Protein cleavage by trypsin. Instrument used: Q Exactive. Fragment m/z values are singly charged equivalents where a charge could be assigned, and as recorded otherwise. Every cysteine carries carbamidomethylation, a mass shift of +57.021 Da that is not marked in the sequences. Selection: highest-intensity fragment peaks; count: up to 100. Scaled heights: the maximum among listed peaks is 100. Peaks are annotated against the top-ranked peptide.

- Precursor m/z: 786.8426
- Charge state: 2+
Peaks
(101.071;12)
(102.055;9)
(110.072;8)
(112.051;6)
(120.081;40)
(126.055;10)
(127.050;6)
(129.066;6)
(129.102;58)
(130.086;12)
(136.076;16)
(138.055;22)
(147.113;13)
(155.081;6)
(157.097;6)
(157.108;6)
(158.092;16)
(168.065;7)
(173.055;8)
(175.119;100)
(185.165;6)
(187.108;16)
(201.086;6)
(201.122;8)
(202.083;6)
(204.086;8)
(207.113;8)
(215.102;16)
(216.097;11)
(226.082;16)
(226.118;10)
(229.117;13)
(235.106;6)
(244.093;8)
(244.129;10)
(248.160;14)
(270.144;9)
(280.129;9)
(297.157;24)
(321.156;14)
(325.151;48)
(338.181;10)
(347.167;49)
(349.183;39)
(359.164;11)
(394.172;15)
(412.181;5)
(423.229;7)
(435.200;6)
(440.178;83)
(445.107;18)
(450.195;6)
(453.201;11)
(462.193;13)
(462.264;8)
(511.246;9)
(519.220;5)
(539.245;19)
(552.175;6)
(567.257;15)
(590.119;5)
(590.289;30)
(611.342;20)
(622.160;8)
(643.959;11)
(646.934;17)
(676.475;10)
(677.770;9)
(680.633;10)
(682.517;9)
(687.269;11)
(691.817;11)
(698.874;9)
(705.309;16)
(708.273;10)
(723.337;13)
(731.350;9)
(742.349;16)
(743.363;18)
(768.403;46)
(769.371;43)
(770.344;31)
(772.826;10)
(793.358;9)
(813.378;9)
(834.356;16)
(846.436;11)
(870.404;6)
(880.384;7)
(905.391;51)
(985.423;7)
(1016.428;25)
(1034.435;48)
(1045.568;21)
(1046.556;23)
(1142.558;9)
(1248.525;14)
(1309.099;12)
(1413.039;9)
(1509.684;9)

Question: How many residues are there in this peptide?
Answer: A total of 14 residues.

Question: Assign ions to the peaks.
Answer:
mz,ion
175.119,y1+
347.167,y3+
462.193,y4+
590.289,y5+
705.309,y6+
834.356,y7+
905.391,y8+
453.201,y8++
1034.435,y9+
567.257,y10++
1248.525,y11+
226.082,b2+
325.151,b3+
440.178,b4+
539.245,b5+
157.108,y1-H2O+
158.092,y1-NH3+
1016.428,y9-H2O+
297.157,a3+
412.181,a4+
101.071,imm. Q
102.055,imm. E

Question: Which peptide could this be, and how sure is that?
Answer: (pyro)-QNVDVEAEDKDGDR
Probability: 99%

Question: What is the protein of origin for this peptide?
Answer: E3 ubiquitin-protein ligase MIB1 (MIB1, Q86YT6), residues 486 to 499.

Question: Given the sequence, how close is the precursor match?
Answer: Calculation gives m/z 786.8423, hence an error of +0.4 ppm.